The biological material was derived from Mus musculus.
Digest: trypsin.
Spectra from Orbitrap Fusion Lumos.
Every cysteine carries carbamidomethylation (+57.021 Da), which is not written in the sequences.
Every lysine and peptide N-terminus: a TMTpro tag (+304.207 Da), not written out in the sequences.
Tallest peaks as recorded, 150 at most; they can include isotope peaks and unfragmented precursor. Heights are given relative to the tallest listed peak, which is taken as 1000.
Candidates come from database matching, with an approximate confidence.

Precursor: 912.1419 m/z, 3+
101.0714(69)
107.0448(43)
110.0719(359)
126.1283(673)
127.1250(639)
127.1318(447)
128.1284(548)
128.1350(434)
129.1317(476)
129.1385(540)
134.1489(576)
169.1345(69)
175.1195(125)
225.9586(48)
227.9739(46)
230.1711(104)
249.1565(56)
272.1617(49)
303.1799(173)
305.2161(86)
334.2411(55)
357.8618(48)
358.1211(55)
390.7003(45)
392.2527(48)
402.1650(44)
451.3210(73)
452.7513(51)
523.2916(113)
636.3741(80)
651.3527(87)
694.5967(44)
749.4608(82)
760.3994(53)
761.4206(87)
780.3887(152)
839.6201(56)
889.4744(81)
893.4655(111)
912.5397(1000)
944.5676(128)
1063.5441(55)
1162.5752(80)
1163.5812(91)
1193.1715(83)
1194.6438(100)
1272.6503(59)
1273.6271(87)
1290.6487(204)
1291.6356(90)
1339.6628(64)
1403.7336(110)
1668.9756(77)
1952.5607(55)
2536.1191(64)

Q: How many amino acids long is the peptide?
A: Residue count: 22.

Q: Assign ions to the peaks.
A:
tag reporter	126.1283
tag reporter	127.1250
tag reporter	134.1489
tag reporter	128.1284
tag reporter	129.1385
tag reporter	129.1317
tag reporter	127.1318
tag reporter	128.1350
Imm-H	110.0719
y12	1290.6487
b4	780.3887
y1	175.1195
b2	523.2916
b5	893.4655
y13	1403.7336
b8	1194.6438
y21-NH3 2+	1163.5812
y7	761.4206
b3	651.3527
y12-NH3	1273.6271
whole tag	305.2161
y8	889.4744
y11	1162.5752
Imm-Q	101.0714
y12-H2O	1272.6503
b7-H2O	1063.5441
b1	392.2527
internal QGSE	402.1650

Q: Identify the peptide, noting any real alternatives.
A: SMQELSTLHIQGSEQPSLTTSR
Certainty: very high, 99%